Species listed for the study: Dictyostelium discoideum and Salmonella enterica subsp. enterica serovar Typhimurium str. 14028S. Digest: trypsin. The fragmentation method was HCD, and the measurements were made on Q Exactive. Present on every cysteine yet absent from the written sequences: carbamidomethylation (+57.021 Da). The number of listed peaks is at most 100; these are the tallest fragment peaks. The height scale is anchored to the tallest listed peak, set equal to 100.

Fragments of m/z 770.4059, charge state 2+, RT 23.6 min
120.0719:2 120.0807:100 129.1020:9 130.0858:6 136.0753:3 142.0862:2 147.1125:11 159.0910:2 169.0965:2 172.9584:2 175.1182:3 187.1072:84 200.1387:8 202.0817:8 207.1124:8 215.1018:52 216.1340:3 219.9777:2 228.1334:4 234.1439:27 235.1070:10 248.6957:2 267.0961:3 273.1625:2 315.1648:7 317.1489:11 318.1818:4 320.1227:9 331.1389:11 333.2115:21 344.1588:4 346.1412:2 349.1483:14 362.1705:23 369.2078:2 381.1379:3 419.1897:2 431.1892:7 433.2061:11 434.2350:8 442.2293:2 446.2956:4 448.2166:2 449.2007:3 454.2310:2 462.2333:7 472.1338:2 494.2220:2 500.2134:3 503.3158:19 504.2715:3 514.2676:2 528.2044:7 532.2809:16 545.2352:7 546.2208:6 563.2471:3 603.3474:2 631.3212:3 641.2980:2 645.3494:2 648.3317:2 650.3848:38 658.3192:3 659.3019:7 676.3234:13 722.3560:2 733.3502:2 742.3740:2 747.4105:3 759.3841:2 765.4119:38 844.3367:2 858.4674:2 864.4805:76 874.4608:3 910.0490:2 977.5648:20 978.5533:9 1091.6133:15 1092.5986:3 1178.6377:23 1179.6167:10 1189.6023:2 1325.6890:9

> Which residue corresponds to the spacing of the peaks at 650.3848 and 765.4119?
The observed gap, 115.0271, agrees with the residue mass of aspartate (D), 115.0269.

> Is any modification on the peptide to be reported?
None.

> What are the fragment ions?
147.1125 [y1], 234.1439 [y2], 333.2115 [y3], 446.2956 [y4], 503.3158 [y5], 650.3848 [y6], 765.4119 [y7], 864.4805 [y8], 977.5648 [y9], 1091.6133 [y10], 1178.6377 [y11], 215.1018 [b2], 362.1705 [b3], 449.2007 [b4], 563.2471 [b5], 676.3234 [b6], 129.1020 [y1-H2O], 130.0858 [y1-NH3], 216.1340 [y2-H2O], 344.1588 [b3-H2O], 431.1892 [b4-H2O], 545.2352 [b5-H2O], 546.2208 [b5-NH3], 658.3192 [b6-H2O], 659.3019 [b6-NH3], 187.1072 [a2], 648.3317 [a6], 200.1387 [int. NI-CO], 202.0817 [int. SN], 207.1124 [int. FS-CO], 228.1334 [int. NI], 235.1070 [int. FS], 315.1648 [int. SNI], 318.1818 [int. FGL], 320.1227 [int. DFG], 331.1389 [int. FSN-H2O], 349.1483 [int. FSN], 419.1897 [int. VDFG], 433.2061 [int. DFGL], 442.2293 [int. NIVD], 448.2166 [int. VFSN], 462.2333 [int. FSNI], 120.0807 [imm F]

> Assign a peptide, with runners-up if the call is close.
DVFSNIVDFGLVSK
Posterior probability: 0.99